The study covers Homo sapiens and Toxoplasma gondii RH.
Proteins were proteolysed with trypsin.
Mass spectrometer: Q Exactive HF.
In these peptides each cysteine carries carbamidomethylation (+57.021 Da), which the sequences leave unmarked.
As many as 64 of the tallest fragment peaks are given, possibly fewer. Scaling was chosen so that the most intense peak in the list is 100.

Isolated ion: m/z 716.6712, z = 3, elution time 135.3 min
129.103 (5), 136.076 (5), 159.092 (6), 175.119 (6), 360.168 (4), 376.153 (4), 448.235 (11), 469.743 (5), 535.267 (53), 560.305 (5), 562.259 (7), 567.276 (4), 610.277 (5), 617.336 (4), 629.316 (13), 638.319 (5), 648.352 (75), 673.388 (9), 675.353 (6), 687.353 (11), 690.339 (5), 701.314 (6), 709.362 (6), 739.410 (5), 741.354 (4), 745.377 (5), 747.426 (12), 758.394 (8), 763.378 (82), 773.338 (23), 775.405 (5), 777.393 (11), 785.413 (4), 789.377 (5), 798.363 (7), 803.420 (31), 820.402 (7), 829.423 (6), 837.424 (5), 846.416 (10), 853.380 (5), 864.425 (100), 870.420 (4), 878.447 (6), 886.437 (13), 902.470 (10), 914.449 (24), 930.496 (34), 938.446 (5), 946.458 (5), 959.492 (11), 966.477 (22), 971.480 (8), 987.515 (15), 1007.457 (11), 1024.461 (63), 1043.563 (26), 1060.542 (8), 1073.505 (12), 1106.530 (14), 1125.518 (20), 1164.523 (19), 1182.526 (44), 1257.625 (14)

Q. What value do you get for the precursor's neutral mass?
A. The expression (m/z − 1.00728) × 3 evaluates to 2146.992 Da.

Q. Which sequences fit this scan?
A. LKVEM[Oxidation]WYGTCTDLSCIR (confidence 99%)

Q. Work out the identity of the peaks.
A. 136.076 (imm. Y); 159.092 (imm. W); 175.119 (y1); 376.153 (int(VEM[Oxidation])); 448.235 (y3); 535.267 (y4); 617.336 (b5); 648.352 (y5); 763.378 (y6); 798.363 (b13-18^2); 803.420 (b6); 846.416 (y7-18); 864.425 (y7); 966.477 (b7); 1024.461 (y8); 1106.530 (b9-18); 1164.523 (y10-18); 1182.526 (y10)